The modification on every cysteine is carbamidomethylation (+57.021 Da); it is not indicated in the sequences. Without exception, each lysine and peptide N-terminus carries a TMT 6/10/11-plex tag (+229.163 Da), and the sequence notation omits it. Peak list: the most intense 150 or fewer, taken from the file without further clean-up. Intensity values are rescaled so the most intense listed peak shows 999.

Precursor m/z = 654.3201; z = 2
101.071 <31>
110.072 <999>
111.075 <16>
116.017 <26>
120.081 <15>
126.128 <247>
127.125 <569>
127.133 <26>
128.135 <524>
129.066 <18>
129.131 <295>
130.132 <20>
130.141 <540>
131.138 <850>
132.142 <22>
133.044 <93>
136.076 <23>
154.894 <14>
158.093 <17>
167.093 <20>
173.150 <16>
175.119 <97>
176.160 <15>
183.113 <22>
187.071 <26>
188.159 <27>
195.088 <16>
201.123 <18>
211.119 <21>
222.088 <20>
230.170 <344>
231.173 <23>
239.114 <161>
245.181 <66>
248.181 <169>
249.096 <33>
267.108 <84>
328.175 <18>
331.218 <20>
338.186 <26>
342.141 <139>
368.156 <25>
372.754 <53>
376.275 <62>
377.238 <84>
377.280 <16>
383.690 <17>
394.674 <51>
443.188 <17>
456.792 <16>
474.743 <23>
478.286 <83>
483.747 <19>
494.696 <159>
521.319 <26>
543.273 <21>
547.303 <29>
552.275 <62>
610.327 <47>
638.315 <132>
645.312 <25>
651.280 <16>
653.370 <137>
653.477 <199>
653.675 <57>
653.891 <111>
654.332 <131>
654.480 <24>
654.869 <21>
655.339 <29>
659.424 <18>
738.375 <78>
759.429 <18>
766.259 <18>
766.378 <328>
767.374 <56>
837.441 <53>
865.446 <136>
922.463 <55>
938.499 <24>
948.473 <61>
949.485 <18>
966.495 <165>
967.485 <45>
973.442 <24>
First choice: FTCQVTHEG 0.99
Molecular formula: C53[13C]4H87N14[15N]O18S; Calculated mass: 1306.6179 Da; Bonds covered: 7 of 8; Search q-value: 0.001; Measured neutral mass: 1306.626 Da; Order taken from the database: E8-G9
What each peak is:
Imm-H 110.07
reporter 131.14
reporter 127.13
reporter 130.14
reporter 128.14
whole tag 230.17
b4 766.38
reporter 129.13
reporter 126.13
b6 966.50
int TH 239.11
y3 342.14
b5 865.45
b3 638.32
Imm-C(cam) 133.04
int HE 267.11
b1 377.24
b2 478.29
a4 738.38
b7++ 552.28
b6-H2O 948.47
a3 610.33
int HE-H2O 249.10
Imm-Q 101.07
y2-H2O 187.07
reporter 127.13
precursor-H2O++ 645.31
int THE 368.16
a6 938.50
whole tag isotope 231.17
reporter isotope 132.14
int VT-H2O 183.11
b7-H2O++ 543.27
int TH-CO 211.12
reporter 130.13
int VT 201.12
y4 443.19
Imm-H isotope 111.08
Imm-F 120.08

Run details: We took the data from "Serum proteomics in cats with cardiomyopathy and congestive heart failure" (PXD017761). The biological material was derived from Felis catus. Conditions of this sample: material: serum. Cleaved with trypsin. Run on Q Exactive.